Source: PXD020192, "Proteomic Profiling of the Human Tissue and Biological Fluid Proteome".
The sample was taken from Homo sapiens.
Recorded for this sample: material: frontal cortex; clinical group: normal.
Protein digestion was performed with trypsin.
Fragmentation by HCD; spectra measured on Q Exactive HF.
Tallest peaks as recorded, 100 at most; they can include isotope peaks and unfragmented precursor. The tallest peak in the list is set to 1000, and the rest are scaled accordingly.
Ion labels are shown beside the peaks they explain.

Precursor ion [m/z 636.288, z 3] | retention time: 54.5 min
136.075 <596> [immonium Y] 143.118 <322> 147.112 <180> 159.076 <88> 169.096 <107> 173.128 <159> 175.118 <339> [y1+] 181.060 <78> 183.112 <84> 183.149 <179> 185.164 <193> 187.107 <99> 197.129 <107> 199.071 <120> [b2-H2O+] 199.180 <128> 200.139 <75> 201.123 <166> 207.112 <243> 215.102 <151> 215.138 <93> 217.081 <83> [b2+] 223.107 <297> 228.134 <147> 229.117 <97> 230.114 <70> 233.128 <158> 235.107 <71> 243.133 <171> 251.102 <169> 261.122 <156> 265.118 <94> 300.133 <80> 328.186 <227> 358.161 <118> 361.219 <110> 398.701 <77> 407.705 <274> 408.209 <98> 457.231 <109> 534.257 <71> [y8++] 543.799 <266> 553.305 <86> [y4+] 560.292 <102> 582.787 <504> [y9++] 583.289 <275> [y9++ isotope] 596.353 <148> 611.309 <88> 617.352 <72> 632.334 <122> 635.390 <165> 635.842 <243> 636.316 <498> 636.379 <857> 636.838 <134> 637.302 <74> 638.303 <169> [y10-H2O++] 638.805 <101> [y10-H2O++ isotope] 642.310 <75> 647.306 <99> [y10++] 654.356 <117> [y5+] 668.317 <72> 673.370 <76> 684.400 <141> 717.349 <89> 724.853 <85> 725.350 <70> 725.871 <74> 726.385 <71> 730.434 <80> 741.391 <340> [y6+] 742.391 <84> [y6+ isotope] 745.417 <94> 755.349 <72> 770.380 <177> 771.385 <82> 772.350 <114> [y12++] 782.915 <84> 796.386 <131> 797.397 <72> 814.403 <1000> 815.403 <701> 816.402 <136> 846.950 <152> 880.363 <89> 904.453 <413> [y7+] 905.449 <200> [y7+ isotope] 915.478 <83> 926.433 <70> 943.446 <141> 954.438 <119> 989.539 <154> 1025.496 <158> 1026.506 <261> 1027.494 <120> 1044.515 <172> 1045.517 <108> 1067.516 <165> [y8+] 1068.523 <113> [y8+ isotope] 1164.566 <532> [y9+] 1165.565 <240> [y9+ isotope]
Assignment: [Acetyl]-SSFSYEPYYSTSYKR, confident
Chemical formula: C88H119N19O29
Monoisotopic mass: 1905.8421 Da
Bonds covered: 10 of 14
Taxon: Homo sapiens